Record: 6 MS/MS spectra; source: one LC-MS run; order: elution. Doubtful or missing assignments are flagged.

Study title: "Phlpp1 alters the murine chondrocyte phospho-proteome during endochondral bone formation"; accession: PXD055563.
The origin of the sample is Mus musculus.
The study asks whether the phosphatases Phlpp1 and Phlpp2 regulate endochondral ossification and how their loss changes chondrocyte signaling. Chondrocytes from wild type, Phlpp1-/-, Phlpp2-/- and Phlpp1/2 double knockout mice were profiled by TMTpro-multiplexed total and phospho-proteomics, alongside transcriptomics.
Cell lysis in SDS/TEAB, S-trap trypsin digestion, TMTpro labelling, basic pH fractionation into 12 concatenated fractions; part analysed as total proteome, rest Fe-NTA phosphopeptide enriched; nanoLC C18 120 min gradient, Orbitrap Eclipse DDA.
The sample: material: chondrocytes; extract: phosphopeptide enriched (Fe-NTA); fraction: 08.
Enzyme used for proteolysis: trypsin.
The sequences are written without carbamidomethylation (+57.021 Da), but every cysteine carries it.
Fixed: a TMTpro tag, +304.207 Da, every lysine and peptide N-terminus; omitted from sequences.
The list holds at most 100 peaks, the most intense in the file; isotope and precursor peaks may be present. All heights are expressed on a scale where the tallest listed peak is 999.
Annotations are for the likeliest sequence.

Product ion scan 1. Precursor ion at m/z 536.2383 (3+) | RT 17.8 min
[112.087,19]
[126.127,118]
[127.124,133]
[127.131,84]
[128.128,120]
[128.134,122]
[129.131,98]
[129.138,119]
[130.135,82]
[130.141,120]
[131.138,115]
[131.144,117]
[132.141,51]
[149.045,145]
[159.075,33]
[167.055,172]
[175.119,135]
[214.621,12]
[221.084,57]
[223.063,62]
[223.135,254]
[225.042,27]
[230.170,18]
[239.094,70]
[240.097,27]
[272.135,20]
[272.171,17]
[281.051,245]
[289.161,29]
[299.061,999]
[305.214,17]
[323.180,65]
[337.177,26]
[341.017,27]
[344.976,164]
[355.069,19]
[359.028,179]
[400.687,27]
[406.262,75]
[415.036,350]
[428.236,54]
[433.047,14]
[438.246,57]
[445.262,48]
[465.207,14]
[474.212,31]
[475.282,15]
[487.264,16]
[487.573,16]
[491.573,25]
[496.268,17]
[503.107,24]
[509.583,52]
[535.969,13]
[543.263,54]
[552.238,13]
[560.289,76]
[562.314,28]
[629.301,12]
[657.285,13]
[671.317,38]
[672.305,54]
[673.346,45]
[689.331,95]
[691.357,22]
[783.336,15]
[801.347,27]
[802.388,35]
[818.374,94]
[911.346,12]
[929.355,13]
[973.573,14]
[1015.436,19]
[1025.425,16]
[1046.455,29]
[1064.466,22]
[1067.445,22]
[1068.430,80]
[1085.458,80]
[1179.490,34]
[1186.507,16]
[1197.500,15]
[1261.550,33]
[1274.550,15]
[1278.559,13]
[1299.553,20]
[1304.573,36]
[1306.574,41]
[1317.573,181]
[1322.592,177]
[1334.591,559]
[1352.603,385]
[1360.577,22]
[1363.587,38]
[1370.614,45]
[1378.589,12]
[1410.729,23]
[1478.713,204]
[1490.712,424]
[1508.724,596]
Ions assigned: y1 = 175.119 | y3 = 445.262 | y3²⁺ = 223.135 | y4 = 560.289 | y5 = 689.331 | y6 = 818.374 | y7²⁺ = 474.212 | b1 = 406.262 | y3-NH3 = 428.236 | y3-NH3²⁺ = 214.621 | y4-NH3 = 543.263 | y4-NH3²⁺ = 272.135 | y5-H2O = 671.317 | y5-NH3 = 672.305 | y6-NH3 = 801.347 | y6-H2O²⁺ = 400.687 | y7-H2O²⁺ = 465.207 | y9-H3PO4²⁺ = 552.238 | b2-H3PO4 = 475.282 | b3-H3PO4 = 562.314 | b4-H3PO4 = 691.357 | b7-H3PO4 = 1064.466 | imm. R-NH3 = 112.087 | intact tag = 305.214 | reporter = 126.127 | reporter = 127.124 | reporter = 127.131 | reporter = 128.128 | reporter = 128.134 | reporter = 129.131 | reporter = 129.138 | reporter = 130.135 | reporter = 130.141 | reporter = 131.138 | reporter = 131.144 | reporter = 132.141
Rank 1: TS(+79.97)SEEEDNRR
Confidence in the match: fair
Runners-up: TSS(+79.97)EEEDNRR [speculative]
Precursor neutral mass: 1605.693 Da

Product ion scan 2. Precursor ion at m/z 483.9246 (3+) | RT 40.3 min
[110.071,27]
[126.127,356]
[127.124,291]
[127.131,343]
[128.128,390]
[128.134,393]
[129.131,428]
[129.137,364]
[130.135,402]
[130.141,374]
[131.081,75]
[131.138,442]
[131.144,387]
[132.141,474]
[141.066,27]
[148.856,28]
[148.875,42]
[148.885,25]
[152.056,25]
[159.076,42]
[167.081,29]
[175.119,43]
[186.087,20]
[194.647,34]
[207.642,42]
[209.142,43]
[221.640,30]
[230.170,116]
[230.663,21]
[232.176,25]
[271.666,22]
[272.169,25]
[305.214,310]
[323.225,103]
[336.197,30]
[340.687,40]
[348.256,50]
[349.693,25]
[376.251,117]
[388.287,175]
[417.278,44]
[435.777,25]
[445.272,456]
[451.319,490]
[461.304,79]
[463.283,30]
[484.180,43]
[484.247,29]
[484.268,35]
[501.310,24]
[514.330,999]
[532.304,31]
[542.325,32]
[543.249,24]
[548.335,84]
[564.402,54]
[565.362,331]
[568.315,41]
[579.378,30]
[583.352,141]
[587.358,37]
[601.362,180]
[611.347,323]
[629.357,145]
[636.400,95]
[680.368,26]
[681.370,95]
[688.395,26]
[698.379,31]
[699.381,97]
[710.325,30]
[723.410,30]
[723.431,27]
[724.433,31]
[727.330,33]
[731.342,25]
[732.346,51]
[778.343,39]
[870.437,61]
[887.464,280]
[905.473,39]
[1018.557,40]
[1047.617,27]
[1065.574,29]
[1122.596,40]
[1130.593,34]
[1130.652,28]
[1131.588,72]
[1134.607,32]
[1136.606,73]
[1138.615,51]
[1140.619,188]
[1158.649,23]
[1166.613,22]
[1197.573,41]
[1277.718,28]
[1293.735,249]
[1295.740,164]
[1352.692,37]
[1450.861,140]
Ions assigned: y1 = 451.319 | y2 = 565.362 | y3 = 636.400 | y4 = 723.431 | b1 = 376.251 | b2 = 543.249 | b4 = 727.330 | y2-NH3 = 548.335 | b2-H3PO4 = 445.272 | b3-H3PO4 = 542.325 | b4-H3PO4 = 629.357 | a1 = 348.256 | intact tag = 305.214 | reporter = 126.127 | reporter = 127.124 | reporter = 127.131 | reporter = 128.128 | reporter = 128.134 | reporter = 129.131 | reporter = 129.137 | reporter = 130.135 | reporter = 130.141 | reporter = 131.138 | reporter = 131.144 | reporter = 132.141
Rank 1: AS(+79.97)PSSANK
Confidence in the match: firm
Runners-up: nothing close
Elemental formula: C46[13C]14H103N12[15N]4O22P | Precursor neutral mass: 1448.752 Da

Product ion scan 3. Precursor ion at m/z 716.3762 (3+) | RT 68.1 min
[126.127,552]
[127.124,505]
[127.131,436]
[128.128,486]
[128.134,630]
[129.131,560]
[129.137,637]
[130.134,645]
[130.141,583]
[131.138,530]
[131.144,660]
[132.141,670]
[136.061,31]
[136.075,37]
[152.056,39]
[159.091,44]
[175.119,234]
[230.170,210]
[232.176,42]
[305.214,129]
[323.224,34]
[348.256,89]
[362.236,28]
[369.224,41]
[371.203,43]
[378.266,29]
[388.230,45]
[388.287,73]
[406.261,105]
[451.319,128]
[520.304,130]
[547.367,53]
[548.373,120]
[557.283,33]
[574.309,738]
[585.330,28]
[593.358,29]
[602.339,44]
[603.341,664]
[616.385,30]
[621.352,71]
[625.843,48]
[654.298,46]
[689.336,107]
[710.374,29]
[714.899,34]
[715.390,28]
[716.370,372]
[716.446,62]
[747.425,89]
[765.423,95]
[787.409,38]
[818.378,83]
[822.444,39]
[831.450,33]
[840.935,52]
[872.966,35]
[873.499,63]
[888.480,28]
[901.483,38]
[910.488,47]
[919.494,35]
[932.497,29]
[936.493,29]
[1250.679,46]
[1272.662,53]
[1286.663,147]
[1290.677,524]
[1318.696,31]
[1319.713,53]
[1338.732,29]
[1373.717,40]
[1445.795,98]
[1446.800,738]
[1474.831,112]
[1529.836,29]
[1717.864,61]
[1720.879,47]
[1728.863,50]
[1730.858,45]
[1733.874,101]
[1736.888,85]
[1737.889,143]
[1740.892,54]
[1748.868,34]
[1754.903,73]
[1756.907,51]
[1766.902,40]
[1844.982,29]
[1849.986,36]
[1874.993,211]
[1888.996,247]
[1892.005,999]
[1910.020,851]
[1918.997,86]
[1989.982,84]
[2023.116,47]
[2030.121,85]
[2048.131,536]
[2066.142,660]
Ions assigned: y1 = 175.119 | y3 = 388.230 | y4 = 574.309 | y5 = 689.336 | y6 = 818.378 | y7 = 1250.679 | y7²⁺ = 625.843 | y9 = 1446.800 | b1 = 406.261 | b2 = 520.304 | b8²⁺ = 787.409 | y3-NH3 = 371.203 | y4-NH3 = 557.283 | y10-H3PO4 = 1529.836 | y10-H3PO4²⁺ = 765.423 | y11-H3PO4²⁺ = 822.444 | b3-H3PO4 = 603.341 | b6-H3PO4²⁺ = 616.385 | b10-H3PO4²⁺ = 888.480 | a1 = 378.266 | precursor-H2O³⁺ = 710.374 | precursor³⁺ = 716.370 | internal-PVKED = 873.499 | imm. W = 159.091 | intact tag = 305.214 | reporter = 126.127 | reporter = 127.124 | reporter = 127.131 | reporter = 128.128 | reporter = 128.134 | reporter = 129.131 | reporter = 129.137 | reporter = 130.134 | reporter = 130.141 | reporter = 131.138 | reporter = 131.144 | reporter = 132.141
Rank 1: TNT(+79.97)PVKEDWNVR
Confidence in the match: firm
Runners-up: nothing close
Elemental formula: C79[13C]14H150N21[15N]4O30P | Precursor neutral mass: 2146.107 Da

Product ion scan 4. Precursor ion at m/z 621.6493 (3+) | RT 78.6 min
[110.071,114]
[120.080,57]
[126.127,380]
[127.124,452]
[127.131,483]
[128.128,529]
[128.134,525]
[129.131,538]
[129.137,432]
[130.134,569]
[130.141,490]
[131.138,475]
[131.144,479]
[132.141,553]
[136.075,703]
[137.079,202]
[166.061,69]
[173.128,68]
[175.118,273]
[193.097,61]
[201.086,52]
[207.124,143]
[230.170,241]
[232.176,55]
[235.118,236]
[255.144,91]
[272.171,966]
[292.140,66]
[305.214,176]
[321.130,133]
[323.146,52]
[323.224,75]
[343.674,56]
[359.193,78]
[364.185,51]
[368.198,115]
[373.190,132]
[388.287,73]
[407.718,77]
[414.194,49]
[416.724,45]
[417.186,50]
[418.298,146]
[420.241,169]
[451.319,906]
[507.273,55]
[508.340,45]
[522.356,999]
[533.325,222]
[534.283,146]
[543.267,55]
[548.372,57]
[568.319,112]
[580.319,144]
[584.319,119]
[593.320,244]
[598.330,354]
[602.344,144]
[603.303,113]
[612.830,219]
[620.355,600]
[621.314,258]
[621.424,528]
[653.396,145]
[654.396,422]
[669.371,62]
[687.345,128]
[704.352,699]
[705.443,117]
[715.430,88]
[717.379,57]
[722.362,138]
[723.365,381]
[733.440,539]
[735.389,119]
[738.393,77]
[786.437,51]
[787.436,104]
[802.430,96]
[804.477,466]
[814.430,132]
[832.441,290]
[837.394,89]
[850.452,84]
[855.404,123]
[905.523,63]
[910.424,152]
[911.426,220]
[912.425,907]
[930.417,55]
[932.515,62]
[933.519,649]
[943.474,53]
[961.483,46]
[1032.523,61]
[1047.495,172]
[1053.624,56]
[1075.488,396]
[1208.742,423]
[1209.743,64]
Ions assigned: y1 = 175.118 | y2 = 272.171 | y7²⁺ = 417.186 | y8 = 930.417 | b1 = 418.298 | b2 = 533.325 | b4 = 733.440 | b5 = 804.477 | b6 = 933.519 | b8²⁺ = 584.319 | b9²⁺ = 612.830 | b10²⁺ = 669.371 | y2-NH3 = 255.144 | y6-H3PO4 = 598.330 | y7-H3PO4 = 735.389 | y7-H3PO4²⁺ = 368.198 | y8-H3PO4 = 832.441 | y8-H3PO4²⁺ = 416.724 | y9-H3PO4 = 961.483 | y10-H3PO4 = 1032.523 | b3-H2O = 602.344 | b4-H2O = 715.430 | a4 = 705.443 | a6 = 905.523 | internal-PHG = 292.140 | imm. H = 110.071 | intact tag = 305.214 | reporter = 126.127 | reporter = 127.124 | reporter = 127.131 | reporter = 128.128 | reporter = 128.134 | reporter = 129.131 | reporter = 129.137 | reporter = 130.134 | reporter = 130.141 | reporter = 131.138 | reporter = 131.144 | reporter = 132.141
Rank 1: LDSLAEPHGLSS(+79.97)PR
Confidence in the match: good
Runners-up: LDSLAEPHGLS(+79.97)SPR [speculative]
Elemental formula: C71[13C]7H129N20[15N]2O28P | Precursor neutral mass: 1861.926 Da

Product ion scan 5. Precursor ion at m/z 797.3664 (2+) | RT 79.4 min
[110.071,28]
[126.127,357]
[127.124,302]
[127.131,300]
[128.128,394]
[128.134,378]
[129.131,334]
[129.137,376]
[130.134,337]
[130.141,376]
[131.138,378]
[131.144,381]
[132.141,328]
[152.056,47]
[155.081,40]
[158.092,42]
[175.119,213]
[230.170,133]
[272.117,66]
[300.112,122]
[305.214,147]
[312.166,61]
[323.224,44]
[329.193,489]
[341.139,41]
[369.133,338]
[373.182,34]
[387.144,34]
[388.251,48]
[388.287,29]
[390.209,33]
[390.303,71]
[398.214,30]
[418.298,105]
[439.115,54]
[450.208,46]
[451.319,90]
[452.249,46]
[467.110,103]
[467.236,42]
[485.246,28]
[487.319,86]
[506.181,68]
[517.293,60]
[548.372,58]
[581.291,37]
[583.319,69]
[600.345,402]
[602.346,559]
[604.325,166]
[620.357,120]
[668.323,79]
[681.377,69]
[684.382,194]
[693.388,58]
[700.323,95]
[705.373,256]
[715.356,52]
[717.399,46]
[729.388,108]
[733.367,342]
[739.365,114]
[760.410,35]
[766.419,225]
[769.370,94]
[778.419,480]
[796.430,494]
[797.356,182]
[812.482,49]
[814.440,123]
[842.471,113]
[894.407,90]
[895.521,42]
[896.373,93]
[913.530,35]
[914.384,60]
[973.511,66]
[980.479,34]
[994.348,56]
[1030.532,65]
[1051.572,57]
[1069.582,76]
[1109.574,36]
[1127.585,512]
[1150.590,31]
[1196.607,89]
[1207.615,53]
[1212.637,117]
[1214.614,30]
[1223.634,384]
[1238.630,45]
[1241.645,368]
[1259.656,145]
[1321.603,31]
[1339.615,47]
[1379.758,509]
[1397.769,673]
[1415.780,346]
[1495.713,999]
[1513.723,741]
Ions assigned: y1 = 175.119 | y3 = 329.193 | y8 = 894.407 | b1 = 418.298 | b3 = 700.323 | y1-NH3 = 158.092 | y3-NH3 = 312.166 | y4-H3PO4 = 398.214 | y5-H3PO4 = 485.246 | b2-H3PO4 = 487.319 | b3-H3PO4 = 602.346 | b5-H3PO4 = 812.482 | b6-H3PO4 = 913.530 | a1 = 390.303 | intact tag = 305.214 | reporter = 126.127 | reporter = 127.124 | reporter = 127.131 | reporter = 128.128 | reporter = 128.134 | reporter = 129.131 | reporter = 129.137 | reporter = 130.134 | reporter = 130.141 | reporter = 131.138 | reporter = 131.144 | reporter = 132.141
Rank 1: IS(+79.97)DPLTSS(+79.97)PGR
Confidence in the match: good
Runners-up: IS(+79.97)DPLTS(+79.97)SPGR [speculative]
Elemental formula: C55[13C]7H107N15[15N]2O27P2 | Precursor neutral mass: 1592.718 Da

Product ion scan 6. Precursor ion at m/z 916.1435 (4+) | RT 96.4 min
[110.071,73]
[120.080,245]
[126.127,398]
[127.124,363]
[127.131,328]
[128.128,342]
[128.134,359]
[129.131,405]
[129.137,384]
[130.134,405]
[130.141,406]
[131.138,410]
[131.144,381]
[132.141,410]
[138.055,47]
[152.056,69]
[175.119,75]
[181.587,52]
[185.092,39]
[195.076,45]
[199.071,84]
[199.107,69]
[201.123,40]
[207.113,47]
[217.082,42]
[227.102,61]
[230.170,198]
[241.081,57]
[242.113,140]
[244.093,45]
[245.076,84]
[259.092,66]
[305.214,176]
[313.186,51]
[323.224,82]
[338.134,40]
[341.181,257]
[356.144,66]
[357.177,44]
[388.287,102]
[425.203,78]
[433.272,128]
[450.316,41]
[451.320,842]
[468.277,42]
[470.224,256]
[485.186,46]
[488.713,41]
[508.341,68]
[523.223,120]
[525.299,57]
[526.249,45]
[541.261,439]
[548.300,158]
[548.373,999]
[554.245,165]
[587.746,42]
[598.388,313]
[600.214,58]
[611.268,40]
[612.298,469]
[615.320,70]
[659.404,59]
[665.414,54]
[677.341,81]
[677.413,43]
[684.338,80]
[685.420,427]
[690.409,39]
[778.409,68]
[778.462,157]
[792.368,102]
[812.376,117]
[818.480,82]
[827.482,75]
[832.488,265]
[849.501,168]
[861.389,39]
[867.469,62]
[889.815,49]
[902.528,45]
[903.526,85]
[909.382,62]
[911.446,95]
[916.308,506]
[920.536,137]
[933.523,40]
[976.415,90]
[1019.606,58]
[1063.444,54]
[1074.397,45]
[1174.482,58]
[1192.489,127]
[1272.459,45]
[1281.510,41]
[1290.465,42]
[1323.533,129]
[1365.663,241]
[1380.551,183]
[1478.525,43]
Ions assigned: y1 = 451.320 | y2 = 598.388 | y3 = 685.420 | y4 = 832.488 | y5 = 903.526 | b1 = 433.272 | b2 = 548.300 | b3 = 677.341 | b4 = 792.368 | b6 = 1074.397 | b8 = 1290.465 | b10 = 1478.525 | b5-H3PO4 = 861.389 | b6-H3PO4 = 976.415 | b7-H3PO4 = 1063.444 | b8-H3PO4 = 1192.489 | b8-H2O = 1272.459 | b9-H3PO4 = 1323.533 | b10-H3PO4 = 1380.551 | internal-DGA = 244.093 | internal-EEP-H2O = 338.134 | internal-EEP = 356.144 | internal-PPTE = 425.203 | internal-EEPE = 485.186 | internal-PPTEE = 554.245 | internal-PEEED = 600.214 | imm. F = 120.080 | intact tag = 305.214 | reporter = 126.127 | reporter = 127.124 | reporter = 127.131 | reporter = 128.128 | reporter = 128.134 | reporter = 129.131 | reporter = 129.137 | reporter = 130.134 | reporter = 130.141 | reporter = 131.138 | reporter = 131.144 | reporter = 132.141
Rank 1: QDEDS(+79.97)DSEMGPPTEEPEEEDGAAFSFK
Confidence in the match: firm
Runners-up: nothing close
Elemental formula: C139[13C]14H228N31[15N]4O64PS | Precursor neutral mass: 3660.545 Da